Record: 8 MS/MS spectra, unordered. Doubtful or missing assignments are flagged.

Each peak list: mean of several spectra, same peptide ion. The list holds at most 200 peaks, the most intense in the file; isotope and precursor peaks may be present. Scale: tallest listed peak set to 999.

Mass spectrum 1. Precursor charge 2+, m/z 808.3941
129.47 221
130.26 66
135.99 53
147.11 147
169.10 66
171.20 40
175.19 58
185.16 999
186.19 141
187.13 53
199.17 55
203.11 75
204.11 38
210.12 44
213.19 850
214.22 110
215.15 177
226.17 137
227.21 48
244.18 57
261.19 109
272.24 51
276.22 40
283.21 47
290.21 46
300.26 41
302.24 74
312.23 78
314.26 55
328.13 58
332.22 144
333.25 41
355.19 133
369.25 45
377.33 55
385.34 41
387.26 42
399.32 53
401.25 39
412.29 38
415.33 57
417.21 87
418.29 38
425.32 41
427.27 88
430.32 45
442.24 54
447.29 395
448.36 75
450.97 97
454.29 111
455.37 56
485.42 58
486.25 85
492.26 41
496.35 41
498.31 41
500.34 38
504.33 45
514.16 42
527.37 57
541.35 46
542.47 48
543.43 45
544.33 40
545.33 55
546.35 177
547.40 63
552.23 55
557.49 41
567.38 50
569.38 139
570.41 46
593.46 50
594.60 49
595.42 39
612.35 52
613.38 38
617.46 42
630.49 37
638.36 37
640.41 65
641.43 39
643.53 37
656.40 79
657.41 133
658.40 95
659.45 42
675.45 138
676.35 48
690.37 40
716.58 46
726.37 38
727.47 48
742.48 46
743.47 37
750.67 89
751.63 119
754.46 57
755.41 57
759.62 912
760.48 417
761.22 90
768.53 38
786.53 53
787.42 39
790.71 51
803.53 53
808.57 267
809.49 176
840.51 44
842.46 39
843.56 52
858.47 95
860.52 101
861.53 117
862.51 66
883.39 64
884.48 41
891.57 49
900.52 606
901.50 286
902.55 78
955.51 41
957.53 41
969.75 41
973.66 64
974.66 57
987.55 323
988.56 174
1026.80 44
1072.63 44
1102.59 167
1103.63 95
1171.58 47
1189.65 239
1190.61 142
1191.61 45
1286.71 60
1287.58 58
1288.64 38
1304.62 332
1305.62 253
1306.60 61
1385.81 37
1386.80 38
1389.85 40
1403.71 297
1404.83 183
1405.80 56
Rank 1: LVVDSDSPQEVDANK - firm
Formula: C67H110N18O28 | Share of listed intensity explained: 45% | Bonds covered: 13 of 14
Peak annotations:
* 147.11 = y1
* 261.19 = y2
* 332.22 = y3
* 447.29 = y4
* 546.35 = y5
* 675.45 = y6
* 803.53 = y7
* 900.52 = y8
* 450.97 = y8^2
* 987.55 = y9
* 1102.59 = y10
* 1189.65 = y11
* 1304.62 = y12
* 1403.71 = y13
* 213.19 = b2
* 312.23 = b3
* 427.27 = b4
* 244.18 = y2-NH3
* 314.26 = y3-H2O
* 657.41 = y6-H2O
* 1171.58 = y11-H2O
* 1286.71 = y12-H2O
* 496.35 = b5-H2O
* 185.16 = a2
* 399.32 = a4
* 448.36 = y4 13C
* 547.40 = y5 13C
* 676.35 = y6 13C
* 901.50 = y8 13C
* 988.56 = y9 13C
* 1103.63 = y10 13C
* 1190.61 = y11 13C
* 1305.62 = y12 13C
* 1404.83 = y13 13C

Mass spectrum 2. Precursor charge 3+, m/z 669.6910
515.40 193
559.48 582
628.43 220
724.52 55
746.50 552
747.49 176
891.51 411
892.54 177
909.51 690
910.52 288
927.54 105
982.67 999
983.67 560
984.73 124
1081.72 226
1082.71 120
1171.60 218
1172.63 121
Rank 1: QAVPHETYVYFIDLLAK - tentative
Peak annotations:
* 559.48 = y5
* 982.67 = y8
* 1081.72 = y9
* 724.52 = b12^2
* 515.40 = b5-H2O
* 746.50 = b7-NH3
* 1171.60 = b10-NH3
* 747.49 = b7-NH3 13C
* 983.67 = y8 13C
* 1082.71 = y9 13C
* 1172.63 = b10-NH3 13C

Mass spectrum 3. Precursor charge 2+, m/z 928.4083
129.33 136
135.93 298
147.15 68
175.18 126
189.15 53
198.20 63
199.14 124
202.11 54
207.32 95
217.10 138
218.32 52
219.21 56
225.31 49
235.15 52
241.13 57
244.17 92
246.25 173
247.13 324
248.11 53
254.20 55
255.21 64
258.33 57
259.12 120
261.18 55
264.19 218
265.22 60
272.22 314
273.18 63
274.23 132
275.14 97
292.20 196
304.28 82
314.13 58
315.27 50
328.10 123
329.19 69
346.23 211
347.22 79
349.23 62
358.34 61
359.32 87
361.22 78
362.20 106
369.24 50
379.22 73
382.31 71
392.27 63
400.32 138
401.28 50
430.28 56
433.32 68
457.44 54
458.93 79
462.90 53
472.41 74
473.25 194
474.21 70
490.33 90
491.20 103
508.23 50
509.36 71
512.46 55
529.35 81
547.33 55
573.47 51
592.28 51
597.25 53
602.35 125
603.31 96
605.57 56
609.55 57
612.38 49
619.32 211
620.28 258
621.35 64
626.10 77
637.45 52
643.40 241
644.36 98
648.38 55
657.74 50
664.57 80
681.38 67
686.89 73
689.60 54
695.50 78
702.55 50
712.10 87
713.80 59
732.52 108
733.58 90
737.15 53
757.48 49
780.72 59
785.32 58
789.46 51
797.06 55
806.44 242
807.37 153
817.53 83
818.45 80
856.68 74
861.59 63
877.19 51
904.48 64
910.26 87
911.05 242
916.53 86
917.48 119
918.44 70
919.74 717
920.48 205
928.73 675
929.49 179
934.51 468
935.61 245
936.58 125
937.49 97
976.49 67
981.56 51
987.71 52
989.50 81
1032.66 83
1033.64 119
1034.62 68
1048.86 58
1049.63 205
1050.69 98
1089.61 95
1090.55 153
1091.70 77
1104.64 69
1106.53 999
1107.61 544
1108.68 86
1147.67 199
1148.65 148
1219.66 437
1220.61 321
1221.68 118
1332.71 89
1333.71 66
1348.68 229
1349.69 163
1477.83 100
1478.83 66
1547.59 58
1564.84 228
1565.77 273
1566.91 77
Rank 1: QYSEELGDQYNEQPR - firm
Formula: C78H114N22O31 | Share of listed intensity explained: 46% | Bonds covered: 13 of 14
Peak annotations:
* 175.18 = y1
* 272.22 = y2
* 400.32 = y3
* 529.35 = y4
* 643.40 = y5
* 806.44 = y6
* 934.51 = y7
* 1049.63 = y8
* 1106.53 = y9
* 1219.66 = y10
* 1348.68 = y11
* 1477.83 = y12
* 1564.84 = y13
* 292.20 = b2
* 379.22 = b3
* 508.23 = b4
* 637.45 = b5
* 254.20 = y2-H2O
* 255.21 = y2-NH3
* 382.31 = y3-H2O
* 916.53 = y7-H2O
* 917.48 = y7-NH3
* 274.23 = b2-H2O
* 361.22 = b3-H2O
* 362.20 = b3-NH3
* 490.33 = b4-H2O
* 491.20 = b4-NH3
* 619.32 = b5-H2O
* 620.28 = b5-NH3
* 904.48 = b8-H2O
* 264.19 = a2
* 919.74 = p-H2O^2
* 401.28 = y3 13C
* 621.35 = b5-NH3 13C
* 644.36 = y5 13C
* 918.44 = y7-NH3 13C
* 935.61 = y7 13C
* 1050.69 = y8 13C
* 1107.61 = y9 13C
* 1220.61 = y10 13C
* 1349.69 = y11 13C
* 1478.83 = y12 13C
* 1565.77 = y13 13C

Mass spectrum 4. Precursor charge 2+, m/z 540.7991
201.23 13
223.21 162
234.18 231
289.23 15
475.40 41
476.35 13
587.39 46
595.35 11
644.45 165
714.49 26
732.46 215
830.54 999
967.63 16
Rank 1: LHVSGGALGGGR - good
Formula: C45H77N17O14 | Share of listed intensity explained: 87% | Bonds covered: 5 of 11
Peak annotations:
* 289.23 = y3
* 587.39 = y7
* 644.45 = y8
* 830.54 = y10
* 967.63 = y11
* 714.49 = y9-NH3
* 475.40 = y11-H2O^2
* 234.18 = b2-NH3
* 223.21 = a2

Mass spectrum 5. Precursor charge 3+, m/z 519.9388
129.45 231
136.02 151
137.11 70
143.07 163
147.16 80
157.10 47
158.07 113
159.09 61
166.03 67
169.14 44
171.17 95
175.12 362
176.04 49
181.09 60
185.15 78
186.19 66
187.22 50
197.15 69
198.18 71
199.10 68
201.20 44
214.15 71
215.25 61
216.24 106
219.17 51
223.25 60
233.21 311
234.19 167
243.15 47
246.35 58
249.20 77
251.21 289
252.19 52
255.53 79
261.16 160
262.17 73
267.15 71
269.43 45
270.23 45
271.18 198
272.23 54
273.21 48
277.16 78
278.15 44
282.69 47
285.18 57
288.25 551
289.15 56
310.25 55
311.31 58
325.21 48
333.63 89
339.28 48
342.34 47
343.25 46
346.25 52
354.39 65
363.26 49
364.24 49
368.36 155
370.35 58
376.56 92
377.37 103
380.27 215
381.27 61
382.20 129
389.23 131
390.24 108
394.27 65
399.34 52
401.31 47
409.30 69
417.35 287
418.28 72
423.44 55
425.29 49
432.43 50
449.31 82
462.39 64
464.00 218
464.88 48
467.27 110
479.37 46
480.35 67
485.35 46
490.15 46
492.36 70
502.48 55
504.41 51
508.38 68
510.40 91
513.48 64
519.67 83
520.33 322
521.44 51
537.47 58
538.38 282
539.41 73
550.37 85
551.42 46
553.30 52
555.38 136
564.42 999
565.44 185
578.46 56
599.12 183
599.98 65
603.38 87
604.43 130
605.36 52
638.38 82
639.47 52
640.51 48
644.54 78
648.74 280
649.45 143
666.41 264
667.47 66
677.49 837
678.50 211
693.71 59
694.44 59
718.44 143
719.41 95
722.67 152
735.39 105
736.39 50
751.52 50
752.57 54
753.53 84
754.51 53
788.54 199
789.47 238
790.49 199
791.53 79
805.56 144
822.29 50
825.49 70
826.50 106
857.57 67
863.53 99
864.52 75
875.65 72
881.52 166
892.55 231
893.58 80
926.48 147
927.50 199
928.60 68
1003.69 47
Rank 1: LHESAQSQLFELR - firm
Formula: C68H108N20O22 | Share of listed intensity explained: 40% | Bonds covered: 11 of 12
Peak annotations:
* 175.12 = y1
* 288.25 = y2
* 417.35 = y3
* 564.42 = y4
* 677.49 = y5
* 805.56 = y6
* 892.55 = y7
* 251.21 = b2
* 380.27 = b3
* 467.27 = b4
* 538.38 = b5
* 666.41 = b6
* 753.53 = b7
* 377.37 = b7^2
* 881.52 = b8
* 399.34 = y3-H2O
* 788.54 = y6-NH3
* 233.21 = b2-H2O
* 449.31 = b4-H2O
* 735.39 = b7-H2O
* 368.36 = b7-H2O^2
* 223.25 = a2
* 381.27 = b3 13C
* 418.28 = y3 13C
* 539.41 = b5 13C
* 565.44 = y4 13C
* 667.47 = b6 13C
* 678.50 = y5 13C
* 754.51 = b7 13C
* 893.58 = y7 13C

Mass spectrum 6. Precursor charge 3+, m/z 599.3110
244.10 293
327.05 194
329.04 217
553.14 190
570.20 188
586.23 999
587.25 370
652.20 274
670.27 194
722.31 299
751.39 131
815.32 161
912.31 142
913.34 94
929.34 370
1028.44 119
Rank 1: LVNDVGAVVNNDPEVNK - good
Formula: C76H126N22O28 | Share of listed intensity explained: 76% | Bonds covered: 5 of 16
Peak annotations:
* 586.23 = y5
* 815.32 = y7
* 929.34 = y8
* 1028.44 = y9
* 327.05 = b3
* 244.10 = y2-NH3
* 912.31 = y8-NH3
* 652.20 = b7-NH3
* 570.20 = a6
* 587.25 = y5 13C
* 913.34 = y8-NH3 13C

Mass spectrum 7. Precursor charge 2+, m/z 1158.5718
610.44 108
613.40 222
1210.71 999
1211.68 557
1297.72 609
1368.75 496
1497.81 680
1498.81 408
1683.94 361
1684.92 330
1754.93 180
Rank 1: M[+15.9949]LTVTASVEASPAIGQMYFQR - good
Formula: C101H162N26O32S2 | Share of listed intensity explained: 98% | Bonds covered: 7 of 20
Peak annotations:
* 613.40 = y4
* 1210.71 = y10
* 1297.72 = y11
* 1368.75 = y12
* 1497.81 = y13
* 1683.94 = y15
* 1754.93 = y16
* 1211.68 = y10 13C
* 1498.81 = y13 13C
* 1684.92 = y15 13C

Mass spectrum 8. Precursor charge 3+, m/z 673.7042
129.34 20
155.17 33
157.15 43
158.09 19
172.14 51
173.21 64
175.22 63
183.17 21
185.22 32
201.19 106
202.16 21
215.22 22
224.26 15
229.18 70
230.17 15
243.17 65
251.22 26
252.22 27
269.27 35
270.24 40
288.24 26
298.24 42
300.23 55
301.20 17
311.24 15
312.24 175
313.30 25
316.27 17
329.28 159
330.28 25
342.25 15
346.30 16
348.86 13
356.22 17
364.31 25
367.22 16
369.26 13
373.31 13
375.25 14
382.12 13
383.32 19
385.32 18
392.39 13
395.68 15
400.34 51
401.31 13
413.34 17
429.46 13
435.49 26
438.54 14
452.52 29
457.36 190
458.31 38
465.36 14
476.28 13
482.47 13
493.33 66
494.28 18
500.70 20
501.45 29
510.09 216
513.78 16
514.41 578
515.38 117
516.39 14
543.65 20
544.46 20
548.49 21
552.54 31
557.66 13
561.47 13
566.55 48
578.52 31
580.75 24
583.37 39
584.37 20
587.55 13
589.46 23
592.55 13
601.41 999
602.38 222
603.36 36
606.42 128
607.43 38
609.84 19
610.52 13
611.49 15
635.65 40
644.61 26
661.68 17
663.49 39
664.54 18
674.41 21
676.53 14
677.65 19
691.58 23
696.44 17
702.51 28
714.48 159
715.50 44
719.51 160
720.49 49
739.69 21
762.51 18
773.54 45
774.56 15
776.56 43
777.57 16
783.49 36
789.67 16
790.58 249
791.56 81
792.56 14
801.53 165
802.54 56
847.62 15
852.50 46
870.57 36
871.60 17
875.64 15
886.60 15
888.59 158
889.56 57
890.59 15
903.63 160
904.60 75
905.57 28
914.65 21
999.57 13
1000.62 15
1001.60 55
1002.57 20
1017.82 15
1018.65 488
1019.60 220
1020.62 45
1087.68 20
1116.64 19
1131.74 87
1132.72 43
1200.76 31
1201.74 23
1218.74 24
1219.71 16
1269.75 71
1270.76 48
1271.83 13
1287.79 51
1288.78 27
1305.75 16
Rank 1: NGAIHLLALDLSSLSGGAPGR - firm
Formula: C87H147N27O28 | Share of listed intensity explained: 71% | Bonds covered: 17 of 20
Peak annotations:
* 175.22 = y1
* 329.28 = y3
* 400.34 = y4
* 457.36 = y5
* 514.41 = y6
* 601.41 = y7
* 714.48 = y8
* 801.53 = y9
* 888.59 = y10
* 1001.60 = y11
* 172.14 = b2
* 243.17 = b3
* 493.33 = b5
* 606.42 = b6
* 719.51 = b7
* 790.58 = b8
* 903.63 = b9
* 1018.65 = b10
* 510.09 = b10^2
* 1131.74 = b11
* 566.55 = b11^2
* 1218.74 = b12
* 157.15 = y1-H2O
* 312.24 = y3-NH3
* 583.37 = y7-H2O
* 783.49 = y9-H2O
* 870.57 = y10-H2O
* 155.17 = b2-NH3
* 702.51 = b7-NH3
* 1200.76 = b12-H2O
* 1287.79 = b13-H2O
* 401.31 = y4 13C
* 458.31 = y5 13C
* 494.28 = b5 13C
* 515.38 = y6 13C
* 602.38 = y7 13C
* 607.43 = b6 13C
* 715.50 = y8 13C
* 720.49 = b7 13C
* 791.56 = b8 13C
* 802.54 = y9 13C
* 871.60 = y10-H2O 13C
* 889.56 = y10 13C
* 904.60 = b9 13C
* 1002.57 = y11 13C
* 1019.60 = b10 13C
* 1132.72 = b11 13C
* 1219.71 = b12 13C

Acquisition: Sample origin: Zea mays. Ion dissociation was performed by HCD. Fragment masses are of low resolution, good to about 0.5 m/z.